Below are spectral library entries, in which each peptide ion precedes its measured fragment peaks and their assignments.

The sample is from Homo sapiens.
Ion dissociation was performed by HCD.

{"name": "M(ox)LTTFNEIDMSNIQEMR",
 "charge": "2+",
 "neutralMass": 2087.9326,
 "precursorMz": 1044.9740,
 "mz": [169.133, 175.119, 185.092, 197.128, 233.131, 261.126, 298.176, 306.159, 344.164, 362.174, 427.201, 435.202, 445.211, 498.228, 563.259, 611.314, 649.314, 682.349, 790.386, 811.396, 877.419, 931.446, 992.508, 1008.459, 1026.520, 1027.513, 1123.485, 1203.582, 1204.585, 1236.569, 1319.622, 1347.597, 1365.612, 1422.656, 1462.629, 1479.654, 1519.712, 1626.722, 1727.771, 1828.822],
 "rel": [191, 247, 115, 234, 590, 788, 141, 312, 163, 242, 174, 182, 269, 95, 271, 121, 147, 109, 220, 151, 364, 232, 103, 933, 123, 135, 1000, 337, 465, 727, 96, 117, 462, 100, 152, 922, 292, 525, 501, 209],
 "ion": ["", "y1", "", "b2-CH4SO", "a2", "b2", "b3-CH4SO", "y2", "b3-H2O", "b3", "", "y3", "b4-H2O", "", "y4", "", "", "", "y6", "", "y7", "", "", "y8", "", "", "y9", "", "", "y10", "", "y11-H2O", "y11", "", "y12-NH3", "y12", "", "y13", "y14", "y15"]}
Match confidence: secure, 99%

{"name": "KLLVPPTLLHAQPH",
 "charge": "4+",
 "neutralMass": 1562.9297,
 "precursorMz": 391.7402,
 "mz": [110.072, 129.103, 149.024, 156.077, 167.034, 183.150, 197.165, 207.024, 235.119, 253.130, 279.159, 294.182, 295.147, 319.152, 337.162, 337.260, 338.246, 341.256, 350.983, 355.271, 364.163, 365.206, 370.875, 426.344, 436.329, 437.316, 449.750, 452.226, 454.340, 463.747, 498.275, 507.283, 563.334, 589.285, 674.360, 702.367, 761.430, 840.476, 858.483, 926.483],
 "rel": [76, 35, 1000, 91, 250, 60, 63, 48, 108, 196, 32, 33, 31, 24, 33, 92, 36, 25, 309, 158, 25, 33, 28, 52, 64, 44, 35, 72, 430, 59, 29, 63, 28, 70, 25, 25, 34, 26, 25, 33],
 "ion": ["immonium H", "", "", "y1", "", "", "", "", "y2-H2O", "y2", "", "VPP internal", "y5++", "", "HAQ internal", "b3-H2O", "b3-NH3", "", "", "b3", "y3-NH3", "", "y10+++", "a4", "b4-H2O", "b4-NH3", "y8-H2O++", "y4", "b4", "", "y9-H2O++", "y9++", "", "y5", "", "y6", "", "", "", ""]}
Match confidence: secure, 99%

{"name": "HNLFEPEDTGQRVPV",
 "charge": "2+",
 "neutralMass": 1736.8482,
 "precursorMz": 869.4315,
 "mz": [110.071, 111.044, 113.059, 120.080, 131.070, 133.086, 137.059, 155.070, 175.096, 177.112, 199.096, 200.139, 207.088, 215.139, 228.134, 235.082, 243.122, 252.108, 287.148, 331.174, 347.181, 365.192, 375.201, 484.264, 512.259, 641.302, 692.404, 712.830, 756.433, 762.364, 860.425, 860.917, 871.456, 1097.556, 1226.598, 1373.666, 1486.751, 1600.801, 1601.776, 1611.769],
 "rel": [562, 207, 50, 51, 73, 1000, 199, 182, 51, 211, 202, 50, 69, 89, 55, 100, 230, 620, 190, 103, 254, 201, 89, 56, 130, 282, 58, 75, 254, 95, 62, 118, 50, 728, 195, 274, 258, 115, 58, 52],
 "ion": ["immonium H", "", "", "immonium F", "", "", "", "", "", "", "", "NL-CO internal", "", "y2", "NL internal", "b2-NH3", "", "b2", "", "", "b3-H2O", "b3", "NLF internal", "a4", "b4", "b5", "", "b12++", "y7", "b13++", "prec-H2O++", "prec-NH3++", "y8", "y10", "y11", "y12", "y13", "y14", "", ""]}
Match confidence: secure, 99%